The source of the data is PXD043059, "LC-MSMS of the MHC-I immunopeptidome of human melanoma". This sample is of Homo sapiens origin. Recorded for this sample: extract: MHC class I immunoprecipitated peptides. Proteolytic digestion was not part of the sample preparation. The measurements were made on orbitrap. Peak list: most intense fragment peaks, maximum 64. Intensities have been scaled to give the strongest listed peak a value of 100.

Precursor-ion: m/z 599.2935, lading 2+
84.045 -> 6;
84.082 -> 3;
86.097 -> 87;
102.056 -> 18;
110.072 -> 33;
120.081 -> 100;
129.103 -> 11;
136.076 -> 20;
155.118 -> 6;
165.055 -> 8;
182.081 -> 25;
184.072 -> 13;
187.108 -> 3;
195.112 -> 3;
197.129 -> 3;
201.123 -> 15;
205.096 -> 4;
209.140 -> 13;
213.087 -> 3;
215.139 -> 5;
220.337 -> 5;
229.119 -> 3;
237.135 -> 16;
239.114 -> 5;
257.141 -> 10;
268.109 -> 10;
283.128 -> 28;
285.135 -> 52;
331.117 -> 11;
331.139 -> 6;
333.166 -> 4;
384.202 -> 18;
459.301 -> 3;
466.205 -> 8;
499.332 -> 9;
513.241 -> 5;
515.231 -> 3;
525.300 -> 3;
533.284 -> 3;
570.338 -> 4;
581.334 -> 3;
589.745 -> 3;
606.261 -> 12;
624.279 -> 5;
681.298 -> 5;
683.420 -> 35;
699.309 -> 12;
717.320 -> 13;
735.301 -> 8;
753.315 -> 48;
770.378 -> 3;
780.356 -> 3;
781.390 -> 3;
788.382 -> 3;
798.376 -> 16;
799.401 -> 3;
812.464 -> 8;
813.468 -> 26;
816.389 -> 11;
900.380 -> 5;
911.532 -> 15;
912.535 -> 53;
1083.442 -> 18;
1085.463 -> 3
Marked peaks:
- 182.081: y1
- 283.128: y2
- 239.114: b2
- 717.320: b6
- 816.389: b7
- 699.309: b6-H2O
- 798.376: b7-H2O
- 84.045: imm(E-H2O)
- 102.056: imm(E)
- 110.072: imm(H)
- 120.081: imm(F)
- 136.076: imm(Y)
First choice: HTFETTVVTY - confident
Chemical formula: C55H80N12O18
Theoretical neutral mass: 1196.5714 Da
Precursor mass error: +0.9 ppm
Intensity explained: 32%
Bond coverage: 5 of 9
Stretches of unproven order: H1-T2, F3-T6